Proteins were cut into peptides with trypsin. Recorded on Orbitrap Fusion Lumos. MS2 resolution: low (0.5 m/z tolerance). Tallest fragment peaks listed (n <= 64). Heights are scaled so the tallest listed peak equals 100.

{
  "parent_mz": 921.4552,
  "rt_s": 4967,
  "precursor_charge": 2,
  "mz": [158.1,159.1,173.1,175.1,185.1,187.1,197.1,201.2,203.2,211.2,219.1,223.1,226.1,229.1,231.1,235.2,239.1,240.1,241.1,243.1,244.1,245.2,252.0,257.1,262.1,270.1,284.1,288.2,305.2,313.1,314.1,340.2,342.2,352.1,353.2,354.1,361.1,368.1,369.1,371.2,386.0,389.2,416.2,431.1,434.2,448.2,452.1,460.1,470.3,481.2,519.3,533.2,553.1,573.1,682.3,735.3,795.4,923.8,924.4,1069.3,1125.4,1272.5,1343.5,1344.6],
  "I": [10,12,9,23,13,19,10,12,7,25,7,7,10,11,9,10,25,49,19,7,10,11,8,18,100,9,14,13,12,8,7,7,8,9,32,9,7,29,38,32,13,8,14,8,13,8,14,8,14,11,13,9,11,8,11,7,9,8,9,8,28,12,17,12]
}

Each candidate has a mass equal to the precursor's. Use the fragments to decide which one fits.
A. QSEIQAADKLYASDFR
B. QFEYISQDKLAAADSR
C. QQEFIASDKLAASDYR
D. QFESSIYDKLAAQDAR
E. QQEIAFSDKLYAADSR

Candidate E.

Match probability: 0.99
Fragment annotation:
- 158.1: y1-NH3
- 175.1: y1
- 229.1: a2
- 239.1: b2-H2O
- 240.1: b2-NH3
- 244.1: y2-H2O
- 257.1: b2
- 262.1: y2
- 368.1: b3-H2O
- 369.1: b3-NH3
- 386.0: b3
- 431.1: y4-NH3
- 448.2: y4
- 481.2: b4-H2O
- 519.3: y5
- 553.1: b5-NH3
- 682.3: y6
- 795.4: y7
- 1125.4: y10
- 1272.5: y11
- 1343.5: y12
- 1344.6: y12 isotope